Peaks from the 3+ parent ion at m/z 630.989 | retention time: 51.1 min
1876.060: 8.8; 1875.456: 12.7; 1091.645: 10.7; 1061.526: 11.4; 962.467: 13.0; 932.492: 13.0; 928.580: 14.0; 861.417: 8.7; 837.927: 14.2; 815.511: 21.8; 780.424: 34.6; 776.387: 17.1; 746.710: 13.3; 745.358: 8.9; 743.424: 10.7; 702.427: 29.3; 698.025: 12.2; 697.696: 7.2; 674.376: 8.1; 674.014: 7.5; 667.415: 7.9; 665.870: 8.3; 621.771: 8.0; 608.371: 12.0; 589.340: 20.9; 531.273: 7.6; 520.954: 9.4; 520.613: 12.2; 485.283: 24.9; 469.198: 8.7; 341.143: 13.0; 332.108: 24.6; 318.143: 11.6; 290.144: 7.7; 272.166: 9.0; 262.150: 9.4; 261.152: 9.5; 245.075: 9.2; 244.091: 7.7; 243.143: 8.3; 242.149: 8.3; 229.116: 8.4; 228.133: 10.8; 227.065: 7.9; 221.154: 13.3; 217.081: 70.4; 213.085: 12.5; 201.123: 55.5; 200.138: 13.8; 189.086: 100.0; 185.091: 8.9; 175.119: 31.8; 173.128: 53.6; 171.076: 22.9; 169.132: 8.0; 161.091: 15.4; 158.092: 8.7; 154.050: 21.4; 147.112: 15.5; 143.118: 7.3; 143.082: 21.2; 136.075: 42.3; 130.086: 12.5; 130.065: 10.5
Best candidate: SEDPDQQYLILNTARK (confidence 0.99)
Source protein: Vacuolar protein sorting-associated protein 35 (VPS35, Q96QK1)
Location: 500-515
Protein's organism: Homo sapiens
Stretches of unproven order: S1-E2, P4-Q7, N12-R15
Identified fragments: y1 +K 147.112; y5 589.340; y6 +L 702.427; y7 +I 815.511; y8 +L 928.580; y9 +Y 1091.645; y13(2+) 780.424; y14(2+) +D 837.927; b2 +SE 217.081; b3 +D 332.108; y1-NH3 130.086; y11-NH3(2+) 665.870; a2 189.086; int. PDQ 341.143; Imm-Y 136.075

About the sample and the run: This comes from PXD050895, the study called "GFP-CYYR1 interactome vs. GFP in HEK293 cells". The biological source of the sample is Homo sapiens. Proteins were digested with trypsin. Precursors were fragmented using HCD; instrument: Q Exactive HF-X.